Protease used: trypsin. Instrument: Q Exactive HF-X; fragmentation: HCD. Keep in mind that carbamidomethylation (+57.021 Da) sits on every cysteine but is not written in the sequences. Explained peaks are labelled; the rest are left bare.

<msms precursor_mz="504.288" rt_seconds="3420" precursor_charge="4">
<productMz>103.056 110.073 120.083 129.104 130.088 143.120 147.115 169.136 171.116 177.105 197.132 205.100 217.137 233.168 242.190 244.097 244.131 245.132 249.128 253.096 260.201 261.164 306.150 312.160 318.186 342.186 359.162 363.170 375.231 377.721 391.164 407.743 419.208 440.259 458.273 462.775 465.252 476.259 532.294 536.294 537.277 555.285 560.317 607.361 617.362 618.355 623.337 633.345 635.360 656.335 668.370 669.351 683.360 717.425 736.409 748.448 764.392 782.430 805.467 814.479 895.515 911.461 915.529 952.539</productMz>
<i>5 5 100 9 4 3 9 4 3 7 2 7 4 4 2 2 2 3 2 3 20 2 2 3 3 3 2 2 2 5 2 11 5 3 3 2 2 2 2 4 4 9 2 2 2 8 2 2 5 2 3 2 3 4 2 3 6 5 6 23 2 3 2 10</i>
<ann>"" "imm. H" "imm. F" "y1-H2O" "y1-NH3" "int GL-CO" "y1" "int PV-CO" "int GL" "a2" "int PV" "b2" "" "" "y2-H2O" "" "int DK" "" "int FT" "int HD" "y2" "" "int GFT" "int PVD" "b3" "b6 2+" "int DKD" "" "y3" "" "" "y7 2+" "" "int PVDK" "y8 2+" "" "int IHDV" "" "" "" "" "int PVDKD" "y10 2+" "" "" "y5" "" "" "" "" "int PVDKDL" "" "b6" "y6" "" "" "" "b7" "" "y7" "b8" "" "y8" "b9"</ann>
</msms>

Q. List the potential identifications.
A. FGLIHDVLGFTPVDKDLK (prob. 0.99)